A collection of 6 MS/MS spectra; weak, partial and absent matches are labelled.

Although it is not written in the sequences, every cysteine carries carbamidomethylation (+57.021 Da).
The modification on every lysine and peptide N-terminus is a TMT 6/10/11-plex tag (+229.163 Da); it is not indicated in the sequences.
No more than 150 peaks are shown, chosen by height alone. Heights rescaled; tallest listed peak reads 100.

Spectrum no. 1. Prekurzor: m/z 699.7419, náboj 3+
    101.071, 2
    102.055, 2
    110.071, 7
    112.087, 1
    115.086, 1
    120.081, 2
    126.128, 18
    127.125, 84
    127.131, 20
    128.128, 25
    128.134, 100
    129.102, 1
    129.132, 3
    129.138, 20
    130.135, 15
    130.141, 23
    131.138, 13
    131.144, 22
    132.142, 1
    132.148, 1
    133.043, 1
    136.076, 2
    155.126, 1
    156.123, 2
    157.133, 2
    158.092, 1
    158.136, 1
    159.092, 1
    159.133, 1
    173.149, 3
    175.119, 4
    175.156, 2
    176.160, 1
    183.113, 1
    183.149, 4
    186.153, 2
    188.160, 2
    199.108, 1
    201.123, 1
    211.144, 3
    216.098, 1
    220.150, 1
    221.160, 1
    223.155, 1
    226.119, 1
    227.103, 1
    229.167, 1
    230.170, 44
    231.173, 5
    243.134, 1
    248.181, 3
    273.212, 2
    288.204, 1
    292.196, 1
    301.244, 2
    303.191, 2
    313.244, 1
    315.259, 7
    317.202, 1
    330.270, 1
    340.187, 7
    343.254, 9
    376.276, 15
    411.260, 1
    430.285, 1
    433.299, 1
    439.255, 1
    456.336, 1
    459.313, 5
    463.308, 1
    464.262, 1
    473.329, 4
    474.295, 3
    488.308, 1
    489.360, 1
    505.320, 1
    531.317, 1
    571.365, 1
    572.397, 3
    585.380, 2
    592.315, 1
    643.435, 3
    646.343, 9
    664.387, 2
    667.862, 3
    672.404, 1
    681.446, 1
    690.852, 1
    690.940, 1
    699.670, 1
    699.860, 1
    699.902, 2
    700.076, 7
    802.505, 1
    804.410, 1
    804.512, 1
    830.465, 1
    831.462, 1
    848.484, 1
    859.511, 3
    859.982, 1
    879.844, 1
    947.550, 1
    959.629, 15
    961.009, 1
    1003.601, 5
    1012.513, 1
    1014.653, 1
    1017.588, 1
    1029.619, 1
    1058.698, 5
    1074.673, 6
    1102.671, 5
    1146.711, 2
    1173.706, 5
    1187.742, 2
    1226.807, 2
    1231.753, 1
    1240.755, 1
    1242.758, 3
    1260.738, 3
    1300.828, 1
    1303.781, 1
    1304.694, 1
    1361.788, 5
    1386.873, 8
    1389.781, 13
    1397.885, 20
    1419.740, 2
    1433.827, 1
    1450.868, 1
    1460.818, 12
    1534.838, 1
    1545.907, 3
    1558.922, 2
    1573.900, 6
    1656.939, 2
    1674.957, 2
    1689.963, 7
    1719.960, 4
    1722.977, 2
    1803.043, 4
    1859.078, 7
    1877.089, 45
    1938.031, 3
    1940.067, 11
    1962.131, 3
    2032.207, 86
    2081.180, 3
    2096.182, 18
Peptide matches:
1. IMGDKVASEALM[Oxidation]K with an M+1 precursor [almost certain]
Molecular formula: C83[13C]12H165N18[15N]3O26S2
Calculated mass: 2095.1990 Da
Protein's organism: Homo sapiens
Matched peaks: immonium E 102.055, reporter ion 126.128, reporter ion 127.125, reporter ion 127.131, reporter ion 128.128, reporter ion 128.134, reporter ion 129.132, reporter ion 129.138, reporter ion 130.135, reporter ion 130.141, reporter ion 131.138, reporter ion 131.144, reporter ion 13C 132.142, reporter ion 13C 132.148, cleaved tag 230.170, cleaved tag 13C 231.173, a1 315.259, b1 343.254, y1 376.276, y2-64 459.313, b2 474.295, b3 531.317, y3-64 572.397, y4-64 643.435, b4 646.343, y6-64 859.511, b5 1003.601, y8-64 1029.619, a6 1074.673, b6 1102.671, b7 1173.706, b8 1260.738, a9 1361.788, y9-64 1386.873, b9 1389.781, y9 1450.868, b10 1460.818, a11 1545.907, y11-64 1558.922, b11 1573.900, b12-64 1656.939, y12-64 1689.963

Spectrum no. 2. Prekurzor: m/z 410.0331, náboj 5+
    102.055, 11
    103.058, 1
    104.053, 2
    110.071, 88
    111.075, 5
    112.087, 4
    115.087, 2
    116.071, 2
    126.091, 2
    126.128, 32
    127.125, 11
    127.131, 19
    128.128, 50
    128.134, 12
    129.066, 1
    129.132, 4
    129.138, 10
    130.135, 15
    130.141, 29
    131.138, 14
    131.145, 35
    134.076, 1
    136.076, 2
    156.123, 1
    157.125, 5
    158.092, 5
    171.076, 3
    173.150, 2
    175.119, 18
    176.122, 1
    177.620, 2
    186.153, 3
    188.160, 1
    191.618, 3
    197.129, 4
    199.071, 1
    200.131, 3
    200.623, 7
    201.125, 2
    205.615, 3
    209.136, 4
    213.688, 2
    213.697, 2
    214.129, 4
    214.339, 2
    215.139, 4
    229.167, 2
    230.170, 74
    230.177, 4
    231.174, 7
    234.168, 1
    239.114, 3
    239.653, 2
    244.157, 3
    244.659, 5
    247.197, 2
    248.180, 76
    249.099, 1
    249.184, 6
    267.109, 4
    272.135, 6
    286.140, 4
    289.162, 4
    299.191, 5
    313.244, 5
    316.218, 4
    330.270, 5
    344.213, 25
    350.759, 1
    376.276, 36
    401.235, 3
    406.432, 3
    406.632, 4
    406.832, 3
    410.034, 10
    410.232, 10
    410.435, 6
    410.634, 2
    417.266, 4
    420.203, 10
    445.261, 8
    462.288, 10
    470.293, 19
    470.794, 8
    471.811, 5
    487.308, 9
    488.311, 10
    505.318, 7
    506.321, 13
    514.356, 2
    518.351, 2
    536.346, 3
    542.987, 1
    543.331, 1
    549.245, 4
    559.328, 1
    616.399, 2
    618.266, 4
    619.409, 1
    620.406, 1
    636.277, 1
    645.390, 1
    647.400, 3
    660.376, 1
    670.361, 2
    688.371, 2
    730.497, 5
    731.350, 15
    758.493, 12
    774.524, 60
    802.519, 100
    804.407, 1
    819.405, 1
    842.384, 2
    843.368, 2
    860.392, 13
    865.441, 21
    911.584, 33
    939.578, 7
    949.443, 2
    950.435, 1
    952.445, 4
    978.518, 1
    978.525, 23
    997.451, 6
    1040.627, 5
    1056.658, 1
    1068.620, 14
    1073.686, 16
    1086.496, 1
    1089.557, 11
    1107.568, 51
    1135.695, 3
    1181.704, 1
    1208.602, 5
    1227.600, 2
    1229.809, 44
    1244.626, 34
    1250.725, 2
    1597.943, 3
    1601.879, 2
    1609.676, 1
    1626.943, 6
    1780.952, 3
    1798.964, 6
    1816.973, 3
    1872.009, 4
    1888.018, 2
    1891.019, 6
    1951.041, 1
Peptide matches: unassigned

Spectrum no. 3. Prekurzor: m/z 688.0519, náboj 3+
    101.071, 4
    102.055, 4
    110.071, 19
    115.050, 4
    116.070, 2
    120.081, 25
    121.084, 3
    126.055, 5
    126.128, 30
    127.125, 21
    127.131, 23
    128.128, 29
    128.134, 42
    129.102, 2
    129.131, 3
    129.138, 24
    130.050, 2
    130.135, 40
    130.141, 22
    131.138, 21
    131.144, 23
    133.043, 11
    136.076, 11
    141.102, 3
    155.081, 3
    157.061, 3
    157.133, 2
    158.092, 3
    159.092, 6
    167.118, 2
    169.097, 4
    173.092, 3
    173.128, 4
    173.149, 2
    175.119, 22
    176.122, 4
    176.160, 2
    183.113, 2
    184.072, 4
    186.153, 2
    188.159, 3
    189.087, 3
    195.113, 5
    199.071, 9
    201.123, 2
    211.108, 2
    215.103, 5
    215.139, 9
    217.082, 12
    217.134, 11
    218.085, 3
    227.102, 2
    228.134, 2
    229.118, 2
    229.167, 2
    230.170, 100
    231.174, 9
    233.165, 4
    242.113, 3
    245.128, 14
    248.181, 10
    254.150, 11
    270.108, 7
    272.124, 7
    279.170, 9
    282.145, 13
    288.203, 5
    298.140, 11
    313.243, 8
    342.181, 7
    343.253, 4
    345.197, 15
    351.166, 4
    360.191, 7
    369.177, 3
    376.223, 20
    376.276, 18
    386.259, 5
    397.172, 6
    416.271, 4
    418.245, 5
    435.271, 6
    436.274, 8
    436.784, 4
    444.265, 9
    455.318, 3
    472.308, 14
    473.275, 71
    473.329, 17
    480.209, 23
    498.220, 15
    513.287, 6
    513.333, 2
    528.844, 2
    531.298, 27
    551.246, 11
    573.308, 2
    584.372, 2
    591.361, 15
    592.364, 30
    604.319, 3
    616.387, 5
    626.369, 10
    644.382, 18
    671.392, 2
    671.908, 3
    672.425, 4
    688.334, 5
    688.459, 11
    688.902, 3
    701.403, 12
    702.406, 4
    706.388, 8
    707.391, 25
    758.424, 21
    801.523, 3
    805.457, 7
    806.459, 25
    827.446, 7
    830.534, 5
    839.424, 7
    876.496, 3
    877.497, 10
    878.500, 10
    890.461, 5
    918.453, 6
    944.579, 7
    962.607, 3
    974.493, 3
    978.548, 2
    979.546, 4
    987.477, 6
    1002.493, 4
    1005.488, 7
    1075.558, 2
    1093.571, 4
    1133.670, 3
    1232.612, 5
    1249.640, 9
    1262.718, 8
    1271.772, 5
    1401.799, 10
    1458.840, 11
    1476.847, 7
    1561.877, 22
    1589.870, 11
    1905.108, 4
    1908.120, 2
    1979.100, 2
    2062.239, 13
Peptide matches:
1. DVSLGGCSLNKPPFL [almost certain]
Molecular formula: C87[13C]8H154N20[15N]2O26S
Calculated mass: 2061.1334 Da
Protein's organism: Homo sapiens
Matched peaks: immonium F 120.081, immonium F 13C 121.084, reporter ion 126.128, reporter ion 127.125, reporter ion 127.131, reporter ion 128.128, reporter ion 128.134, reporter ion 129.131, reporter ion 129.138, reporter ion 130.135, reporter ion 130.141, reporter ion 131.138, reporter ion 131.144, immonium C(cam) 133.043, int LGG 228.134, cleaved tag 230.170, cleaved tag 13C 231.174, y2 279.170, int PPF 342.181, b1 345.197, y3 376.223, a2 416.271, b2 444.265, y4 473.275, b3-18 513.287, b3 531.298, a4 616.387, b4-18 626.369, b4 644.382, int SLNK 672.425, b5 701.403, b5 13C 702.406, b6 758.424, y5 830.534, a7 890.461, b7 918.453, y6 944.579, b8-18 987.477, b8 1005.488, b10 1232.612, a11 1561.877, b11 1589.870

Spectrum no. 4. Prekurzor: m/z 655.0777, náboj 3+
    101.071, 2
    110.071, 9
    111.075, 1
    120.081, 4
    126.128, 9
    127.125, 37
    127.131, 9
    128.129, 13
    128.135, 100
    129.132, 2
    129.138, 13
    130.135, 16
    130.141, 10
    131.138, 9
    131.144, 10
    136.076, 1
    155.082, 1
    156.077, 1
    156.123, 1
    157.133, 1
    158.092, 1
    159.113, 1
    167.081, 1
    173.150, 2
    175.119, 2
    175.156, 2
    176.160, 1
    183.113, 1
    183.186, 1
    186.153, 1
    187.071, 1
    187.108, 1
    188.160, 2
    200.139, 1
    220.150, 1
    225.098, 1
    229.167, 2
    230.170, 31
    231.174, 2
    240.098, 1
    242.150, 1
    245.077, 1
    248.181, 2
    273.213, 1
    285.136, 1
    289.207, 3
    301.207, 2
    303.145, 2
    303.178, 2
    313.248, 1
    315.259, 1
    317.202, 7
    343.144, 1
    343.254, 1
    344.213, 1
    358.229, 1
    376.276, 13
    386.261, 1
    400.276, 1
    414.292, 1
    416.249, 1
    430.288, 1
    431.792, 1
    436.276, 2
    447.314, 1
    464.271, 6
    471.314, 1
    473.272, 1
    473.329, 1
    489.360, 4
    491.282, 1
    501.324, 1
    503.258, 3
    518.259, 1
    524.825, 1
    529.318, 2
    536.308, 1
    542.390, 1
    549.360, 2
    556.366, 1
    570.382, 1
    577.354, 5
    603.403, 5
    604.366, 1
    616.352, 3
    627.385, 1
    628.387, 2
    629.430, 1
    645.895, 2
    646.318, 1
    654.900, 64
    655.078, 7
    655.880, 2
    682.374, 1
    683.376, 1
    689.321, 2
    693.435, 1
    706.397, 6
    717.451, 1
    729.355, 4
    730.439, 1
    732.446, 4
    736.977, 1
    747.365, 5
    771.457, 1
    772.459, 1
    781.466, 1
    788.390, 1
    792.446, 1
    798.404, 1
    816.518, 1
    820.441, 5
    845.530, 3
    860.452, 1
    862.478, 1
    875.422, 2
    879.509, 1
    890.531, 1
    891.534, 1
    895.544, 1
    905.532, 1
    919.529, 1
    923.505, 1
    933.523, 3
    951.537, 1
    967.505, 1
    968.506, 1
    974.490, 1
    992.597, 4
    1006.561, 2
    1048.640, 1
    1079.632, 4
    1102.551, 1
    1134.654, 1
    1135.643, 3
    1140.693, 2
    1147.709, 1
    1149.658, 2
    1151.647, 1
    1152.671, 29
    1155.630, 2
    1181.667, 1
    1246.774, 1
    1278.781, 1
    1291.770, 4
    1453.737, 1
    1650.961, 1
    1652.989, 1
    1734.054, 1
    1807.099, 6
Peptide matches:
1. NFILVVGEKEK [highly likely]
Molecular formula: C83[13C]12H158N17[15N]3O23
Calculated mass: 1962.2122 Da
Matched peaks: immonium F 120.081, reporter ion 126.128, reporter ion 127.125, reporter ion 127.131, reporter ion 128.129, reporter ion 128.135, reporter ion 129.132, reporter ion 129.138, reporter ion 130.135, reporter ion 130.141, reporter ion 131.138, reporter ion 131.144, cleaved tag 230.170, cleaved tag 13C 231.174, b1 344.213, y1 376.276, y3(2+) 431.792, b2-18 473.272, b2 491.282, y5(2+) 524.825, b3 604.366, parent(3+) 655.078, b4 717.451, y9(2+) 736.977, b5 816.518, y5 1048.640, y6 1147.709, y7 1246.774

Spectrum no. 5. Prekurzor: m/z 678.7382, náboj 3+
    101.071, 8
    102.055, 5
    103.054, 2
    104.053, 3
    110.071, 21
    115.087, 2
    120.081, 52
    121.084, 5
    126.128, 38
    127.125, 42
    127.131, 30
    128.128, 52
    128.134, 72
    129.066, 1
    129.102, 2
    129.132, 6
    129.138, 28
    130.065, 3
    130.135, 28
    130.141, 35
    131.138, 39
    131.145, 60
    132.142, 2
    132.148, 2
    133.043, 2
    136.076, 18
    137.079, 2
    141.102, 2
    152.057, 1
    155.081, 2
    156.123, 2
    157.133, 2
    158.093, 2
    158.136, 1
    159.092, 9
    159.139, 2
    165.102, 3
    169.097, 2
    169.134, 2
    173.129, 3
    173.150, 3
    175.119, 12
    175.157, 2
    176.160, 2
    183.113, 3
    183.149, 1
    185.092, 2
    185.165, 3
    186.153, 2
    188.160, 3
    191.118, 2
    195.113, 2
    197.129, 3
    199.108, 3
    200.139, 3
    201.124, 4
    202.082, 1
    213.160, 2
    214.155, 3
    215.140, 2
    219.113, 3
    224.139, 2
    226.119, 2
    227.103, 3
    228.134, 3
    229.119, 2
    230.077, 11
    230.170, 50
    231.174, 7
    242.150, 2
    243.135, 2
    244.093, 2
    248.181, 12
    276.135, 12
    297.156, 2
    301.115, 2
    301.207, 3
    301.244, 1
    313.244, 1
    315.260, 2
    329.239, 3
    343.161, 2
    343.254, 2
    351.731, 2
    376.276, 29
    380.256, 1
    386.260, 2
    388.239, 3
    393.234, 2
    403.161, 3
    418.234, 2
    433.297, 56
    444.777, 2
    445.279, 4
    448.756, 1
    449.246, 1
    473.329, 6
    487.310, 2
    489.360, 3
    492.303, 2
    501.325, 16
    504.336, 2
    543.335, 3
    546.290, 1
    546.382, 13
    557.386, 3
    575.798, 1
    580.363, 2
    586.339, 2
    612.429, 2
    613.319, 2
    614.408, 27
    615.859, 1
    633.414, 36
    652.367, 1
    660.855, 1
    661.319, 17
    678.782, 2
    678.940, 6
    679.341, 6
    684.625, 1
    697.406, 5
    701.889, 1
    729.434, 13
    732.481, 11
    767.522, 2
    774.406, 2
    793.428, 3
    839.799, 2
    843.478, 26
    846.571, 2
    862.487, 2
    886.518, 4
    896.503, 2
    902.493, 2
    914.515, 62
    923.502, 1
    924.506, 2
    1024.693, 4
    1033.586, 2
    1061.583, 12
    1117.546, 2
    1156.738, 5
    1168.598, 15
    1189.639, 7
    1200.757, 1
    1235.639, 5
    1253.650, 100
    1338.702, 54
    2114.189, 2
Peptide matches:
1. ASLIN[Deamidated]NAFQLVSIGK [almost certain]
Molecular formula: C87[13C]8H158N20[15N]2O26
Calculated mass: 2033.1927 Da
Protein's organism: Homo sapiens
Matched peaks: immonium Q 101.071, immonium F 120.081, immonium F 13C 121.084, reporter ion 126.128, reporter ion 127.125, reporter ion 127.131, reporter ion 128.128, reporter ion 128.134, reporter ion 129.132, reporter ion 129.138, reporter ion 130.135, reporter ion 130.141, reporter ion 131.138, reporter ion 131.145, reporter ion 13C 132.142, reporter ion 13C 132.148, int SL-28 173.129, int SL-18 183.113, int LV-28 185.165, int AF-28 191.118, int SL 201.124, int N[Deamidated]N-28 202.082, int LV 213.160, int QL-28 214.155, int AF 219.113, int IN[Deamidated] 229.119, int N[Deamidated]N 230.077, cleaved tag 230.170, cleaved tag 13C 231.174, int QL 242.150, int FQ 276.135, int N[Deamidated]NA 301.115, b1 301.207, int IN[Deamidated]N 343.161, y1 376.276, b2 388.239, y2 433.297, a3 473.329, b3 501.325, y3 546.382, b4 614.408, y4 633.414, b5 729.434, y5 732.481, b6 843.478, a7 886.518, b7-18 896.503, b7 914.515, a8 1033.586, b8 1061.583, b9 1189.639

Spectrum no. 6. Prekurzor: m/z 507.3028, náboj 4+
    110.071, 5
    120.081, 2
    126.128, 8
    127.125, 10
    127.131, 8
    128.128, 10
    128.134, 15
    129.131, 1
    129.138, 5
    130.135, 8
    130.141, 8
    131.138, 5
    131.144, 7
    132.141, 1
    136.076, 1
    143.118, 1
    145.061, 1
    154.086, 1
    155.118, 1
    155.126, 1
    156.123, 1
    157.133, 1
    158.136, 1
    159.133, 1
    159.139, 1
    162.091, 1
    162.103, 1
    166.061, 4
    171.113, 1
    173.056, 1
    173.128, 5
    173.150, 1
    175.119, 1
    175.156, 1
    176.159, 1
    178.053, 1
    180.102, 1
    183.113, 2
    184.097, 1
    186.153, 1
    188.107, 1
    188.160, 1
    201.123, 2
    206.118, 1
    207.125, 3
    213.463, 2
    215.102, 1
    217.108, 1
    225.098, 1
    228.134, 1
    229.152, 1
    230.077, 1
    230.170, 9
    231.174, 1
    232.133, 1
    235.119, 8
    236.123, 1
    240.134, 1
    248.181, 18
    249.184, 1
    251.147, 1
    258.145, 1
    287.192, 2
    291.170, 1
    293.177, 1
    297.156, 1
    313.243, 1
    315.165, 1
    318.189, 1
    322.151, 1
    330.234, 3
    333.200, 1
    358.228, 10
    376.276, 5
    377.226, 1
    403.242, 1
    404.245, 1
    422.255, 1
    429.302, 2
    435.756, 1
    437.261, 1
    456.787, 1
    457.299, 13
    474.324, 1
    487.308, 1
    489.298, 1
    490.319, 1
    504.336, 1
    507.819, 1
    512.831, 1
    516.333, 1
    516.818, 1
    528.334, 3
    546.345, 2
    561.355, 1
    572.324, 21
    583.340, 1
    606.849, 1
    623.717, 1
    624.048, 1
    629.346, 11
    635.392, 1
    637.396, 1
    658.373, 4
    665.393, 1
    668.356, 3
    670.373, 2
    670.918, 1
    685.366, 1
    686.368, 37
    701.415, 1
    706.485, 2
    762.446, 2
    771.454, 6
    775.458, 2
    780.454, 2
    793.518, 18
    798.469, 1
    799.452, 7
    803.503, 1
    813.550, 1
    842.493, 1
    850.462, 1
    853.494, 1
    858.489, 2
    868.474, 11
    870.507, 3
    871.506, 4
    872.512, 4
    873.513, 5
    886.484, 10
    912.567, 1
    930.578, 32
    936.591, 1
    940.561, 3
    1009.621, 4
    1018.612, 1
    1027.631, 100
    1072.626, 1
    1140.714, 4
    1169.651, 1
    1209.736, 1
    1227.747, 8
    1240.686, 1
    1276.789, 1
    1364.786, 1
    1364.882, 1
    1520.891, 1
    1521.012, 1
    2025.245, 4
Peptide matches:
1. NINDLKLTLS[Phospho]K [more likely than not]
2. NINDLKLT[Phospho]LSK [less likely]
Protein's organism: Homo sapiens
Matched peaks (best match): reporter ion 126.128, reporter ion 127.125, reporter ion 127.131, reporter ion 128.128, reporter ion 128.134, reporter ion 129.131, reporter ion 129.138, reporter ion 130.135, reporter ion 130.141, reporter ion 131.138, reporter ion 131.144, reporter ion 13C 132.141, cleaved tag 230.170, cleaved tag 13C 231.174, y1 376.276, a2 429.302, b2 457.299, a4 658.373, b4-18 668.356, y7(2+) 670.918, b4 686.368, a5 771.454, b5 799.452, y6-18 1209.736, y6 1227.747

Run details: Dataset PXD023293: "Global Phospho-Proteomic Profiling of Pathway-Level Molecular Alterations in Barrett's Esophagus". Sample source (organism): Homo sapiens. Enzymatic digestion was performed using trypsin. Measurements were performed with Q Exactive HF-X as the instrument. The software merged each recognised isotope cluster into one peak at charge 1.